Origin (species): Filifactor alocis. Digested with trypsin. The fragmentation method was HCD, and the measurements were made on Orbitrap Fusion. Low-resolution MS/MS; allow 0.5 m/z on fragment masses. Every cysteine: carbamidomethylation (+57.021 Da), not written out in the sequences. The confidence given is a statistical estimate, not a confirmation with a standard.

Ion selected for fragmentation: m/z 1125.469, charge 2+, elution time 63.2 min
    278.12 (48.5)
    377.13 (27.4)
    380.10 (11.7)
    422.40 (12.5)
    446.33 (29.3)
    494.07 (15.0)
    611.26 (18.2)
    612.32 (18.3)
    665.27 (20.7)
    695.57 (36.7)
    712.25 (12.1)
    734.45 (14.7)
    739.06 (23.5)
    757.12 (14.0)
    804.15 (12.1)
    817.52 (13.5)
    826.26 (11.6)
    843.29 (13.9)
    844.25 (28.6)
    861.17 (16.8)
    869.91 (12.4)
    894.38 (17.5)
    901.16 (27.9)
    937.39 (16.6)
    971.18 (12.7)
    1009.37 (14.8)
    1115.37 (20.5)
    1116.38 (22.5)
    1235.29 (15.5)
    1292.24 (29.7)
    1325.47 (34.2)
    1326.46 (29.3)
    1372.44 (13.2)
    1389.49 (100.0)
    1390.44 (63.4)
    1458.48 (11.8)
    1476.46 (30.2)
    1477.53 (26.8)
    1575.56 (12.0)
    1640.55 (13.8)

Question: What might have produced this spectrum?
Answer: YNVSFYSPGPEDNDM(+15.99)QDQK
How sure: 99%

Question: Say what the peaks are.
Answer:
- y5, 665.27
- y7, 894.38
- y8, 1009.37
- y10, 1235.29
- y11, 1292.24
- y12, 1389.49
- y12^2, 695.57
- y13, 1476.46
- y13^2, 739.06
- y16^2, 937.39
- b2, 278.12
- b3, 377.13
- b5, 611.26
- b7, 861.17
- y12-NH3, 1372.44
- y13-H2O, 1458.48
- b4-H2O, 446.33
- b6-NH3, 757.12
- b7-H2O, 843.29
- b7-NH3, 844.25
- p-H2O^2, 1116.38
- y12+i, 1390.44
- y13+i, 1477.53

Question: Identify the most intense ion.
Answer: m/z 1389.49 is labelled y12, which refers to the last 12 residues (PGPEDNDMQDQK), charge 1+.

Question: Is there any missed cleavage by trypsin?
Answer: No missed cleavages.